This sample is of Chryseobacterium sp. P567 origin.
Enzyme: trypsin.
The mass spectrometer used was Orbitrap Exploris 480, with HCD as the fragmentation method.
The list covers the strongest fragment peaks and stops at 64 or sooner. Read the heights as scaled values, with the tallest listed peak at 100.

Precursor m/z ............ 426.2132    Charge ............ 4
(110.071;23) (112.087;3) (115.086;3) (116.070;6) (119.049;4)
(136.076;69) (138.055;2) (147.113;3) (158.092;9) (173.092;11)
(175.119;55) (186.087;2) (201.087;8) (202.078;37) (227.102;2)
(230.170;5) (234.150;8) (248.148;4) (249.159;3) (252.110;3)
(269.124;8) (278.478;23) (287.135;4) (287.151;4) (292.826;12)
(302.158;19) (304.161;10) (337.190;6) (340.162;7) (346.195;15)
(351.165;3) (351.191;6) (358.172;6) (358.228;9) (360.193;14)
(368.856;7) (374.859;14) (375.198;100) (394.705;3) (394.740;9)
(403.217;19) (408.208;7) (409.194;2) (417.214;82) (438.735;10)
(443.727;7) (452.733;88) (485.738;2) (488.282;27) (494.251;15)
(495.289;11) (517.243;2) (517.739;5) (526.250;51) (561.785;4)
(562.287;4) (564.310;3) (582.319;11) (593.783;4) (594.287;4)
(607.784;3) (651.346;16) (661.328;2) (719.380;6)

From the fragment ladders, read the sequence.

The 4+ precursor at m/z 426.2132 corresponds to a neutral mass of 1700.824 Da.

Reading the y ions from the C-terminus, with water plus a proton (19.018) as the start:
y1 175.119: +156.101 = R
y2 304.161: +129.042 = E
y3 375.198: +71.037 = A
y4 488.282: +113.084 = L/I
y5 651.346: +163.064 = Y
MH+ - last y ion: 1050.48 = an unread stretch

Start at 1.007 (a proton) and follow the b series from the N-terminus:
b1 358.228: +357.221 = Q with the terminal +229.16
b2 495.289: +137.061 = H
b3 582.319: +87.030 = S
b4 719.380: +137.061 = H

Across the two ladders, b 719.380 to the complement of y 651.346: 332.11 = an unread stretch

Partial sequence: [+229.1629]-QHSH<332.11>YLAER. I and L are not distinguished.

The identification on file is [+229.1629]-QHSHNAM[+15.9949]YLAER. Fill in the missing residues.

Gap 332.11 -> NAM[+15.9949] (332.115)
The whole peptide comes to 1700.826 Da, against 1700.824 measured.

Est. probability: 0.99
Fragment annotation:
| m/z | ion |
|---|---|
| 110.071 | H immonium |
| 112.087 | R-NH3 immonium |
| 136.076 | Y immonium |
| 158.092 | y1-NH3 |
| 173.092 | AE-CO internal |
| 175.119 | y1 |
| 186.087 | NA internal |
| 201.087 | AE internal |
| 230.170 | whole tag |
| 248.148 | b2²⁺ |
| 252.110 | HN internal |
| 278.478 | b5³⁺ |
| 287.135 | y2-NH3 |
| 302.158 | b6³⁺ |
| 304.161 | y2 |
| 351.165 | b7³⁺ |
| 351.191 | b4-H2O²⁺ |
| 358.172 | y3-NH3 |
| 358.228 | b1 |
| 360.193 | b4²⁺ |
| 375.198 | y3 |
| 408.208 | b5-H2O²⁺ |
| 417.214 | b5²⁺ |
| 443.727 | b6-H2O²⁺ |
| 452.733 | b6²⁺ |
| 488.282 | y4 |
| 495.289 | b2 |
| 517.243 | b7-H2O²⁺ |
| 517.739 | b7-NH3²⁺ |
| 526.250 | b7²⁺ |
| 564.310 | b3-H2O |
| 582.319 | b3 |
| 607.784 | b8²⁺ |
| 651.346 | y5 |
| 719.380 | b4 |